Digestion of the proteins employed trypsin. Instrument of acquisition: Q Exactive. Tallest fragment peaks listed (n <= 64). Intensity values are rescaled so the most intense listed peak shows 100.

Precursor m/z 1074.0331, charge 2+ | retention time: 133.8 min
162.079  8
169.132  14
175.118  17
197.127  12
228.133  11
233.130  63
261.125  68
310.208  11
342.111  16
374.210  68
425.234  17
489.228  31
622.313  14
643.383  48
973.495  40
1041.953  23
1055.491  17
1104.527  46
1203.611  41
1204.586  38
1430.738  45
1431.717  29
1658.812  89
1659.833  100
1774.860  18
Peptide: M(ox)ILDPMGGLVMTNDGNAILR (confidence 0.90)
Elemental formula: C90H155N25O29S3
Calculated monoisotopic mass: 2146.0585 Da
Mass error: -3.2 ppm
Matched intensity: 69%
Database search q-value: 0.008
Neutral mass: 2146.052 Da
Explained peaks:
1658.812: y16
261.125: b2
374.210: b3
233.130: a2
643.383: y6
1104.527: y10
1430.738: y14
1203.611: y11
973.495: y9
489.228: b4
175.118: y1
425.234: b4-CH4SO
197.127: b2-CH4SO
310.208: b3-CH4SO
228.133: GGL internal